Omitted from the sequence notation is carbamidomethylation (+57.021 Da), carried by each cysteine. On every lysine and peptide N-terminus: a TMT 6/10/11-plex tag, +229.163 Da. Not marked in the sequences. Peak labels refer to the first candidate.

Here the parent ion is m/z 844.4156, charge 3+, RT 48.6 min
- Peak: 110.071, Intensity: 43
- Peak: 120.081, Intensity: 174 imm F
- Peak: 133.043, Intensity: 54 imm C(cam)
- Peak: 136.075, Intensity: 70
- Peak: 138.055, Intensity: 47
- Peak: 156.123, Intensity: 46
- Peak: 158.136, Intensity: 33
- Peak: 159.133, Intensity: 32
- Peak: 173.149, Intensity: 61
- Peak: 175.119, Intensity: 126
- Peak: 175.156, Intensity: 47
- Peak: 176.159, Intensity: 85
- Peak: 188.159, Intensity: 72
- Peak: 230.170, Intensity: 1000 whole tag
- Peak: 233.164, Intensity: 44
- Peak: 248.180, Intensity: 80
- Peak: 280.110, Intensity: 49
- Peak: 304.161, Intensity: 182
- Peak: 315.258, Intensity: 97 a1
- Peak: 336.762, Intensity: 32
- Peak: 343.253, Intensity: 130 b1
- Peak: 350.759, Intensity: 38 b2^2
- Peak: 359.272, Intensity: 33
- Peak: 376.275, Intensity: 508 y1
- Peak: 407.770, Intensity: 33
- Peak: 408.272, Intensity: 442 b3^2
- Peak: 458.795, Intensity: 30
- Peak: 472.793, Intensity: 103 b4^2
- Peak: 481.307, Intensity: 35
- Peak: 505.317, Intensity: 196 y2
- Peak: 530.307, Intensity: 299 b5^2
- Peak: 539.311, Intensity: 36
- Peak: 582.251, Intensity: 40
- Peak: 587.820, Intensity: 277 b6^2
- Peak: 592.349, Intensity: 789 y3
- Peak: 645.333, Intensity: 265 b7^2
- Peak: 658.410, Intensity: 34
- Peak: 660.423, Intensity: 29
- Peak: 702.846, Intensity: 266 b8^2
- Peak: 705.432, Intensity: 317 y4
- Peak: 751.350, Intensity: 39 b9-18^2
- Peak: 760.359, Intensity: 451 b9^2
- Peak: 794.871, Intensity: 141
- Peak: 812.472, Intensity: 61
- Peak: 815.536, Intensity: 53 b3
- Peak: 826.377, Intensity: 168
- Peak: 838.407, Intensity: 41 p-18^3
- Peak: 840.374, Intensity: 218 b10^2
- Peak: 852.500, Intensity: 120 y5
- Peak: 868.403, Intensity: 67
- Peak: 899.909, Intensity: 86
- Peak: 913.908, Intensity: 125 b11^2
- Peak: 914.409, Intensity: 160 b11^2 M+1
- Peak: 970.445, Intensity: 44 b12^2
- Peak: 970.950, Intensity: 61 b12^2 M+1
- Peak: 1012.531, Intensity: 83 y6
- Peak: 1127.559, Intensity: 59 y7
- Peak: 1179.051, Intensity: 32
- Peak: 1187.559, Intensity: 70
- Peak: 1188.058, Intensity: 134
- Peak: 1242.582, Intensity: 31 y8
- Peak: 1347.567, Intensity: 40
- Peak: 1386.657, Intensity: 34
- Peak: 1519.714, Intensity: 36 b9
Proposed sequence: LKDEDDDDDCFISEK (very strong, 99%)
PTMs: only the fixed ones | Error: -4.1 ppm | Share of listed intensity explained: 75% | Bonds covered: 14 of 14 | Organism: Mus musculus

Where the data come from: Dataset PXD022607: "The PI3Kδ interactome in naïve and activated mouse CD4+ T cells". The material is from Mus musculus. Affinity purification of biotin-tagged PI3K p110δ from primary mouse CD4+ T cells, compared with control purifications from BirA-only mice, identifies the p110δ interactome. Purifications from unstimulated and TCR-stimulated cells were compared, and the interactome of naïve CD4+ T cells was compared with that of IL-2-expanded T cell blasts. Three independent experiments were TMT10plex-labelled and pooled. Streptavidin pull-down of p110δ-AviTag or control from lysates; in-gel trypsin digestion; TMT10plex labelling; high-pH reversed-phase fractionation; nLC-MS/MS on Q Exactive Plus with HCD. Recorded for this sample: material: CD4+ T cell blasts; extract: streptavidin affinity purification; mixed: p110δ-AviTag vs control pull-down, unstimulated vs TCR-stimulated. The protease here was trypsin. Precursors were fragmented using HCD; instrument: Q Exactive Plus.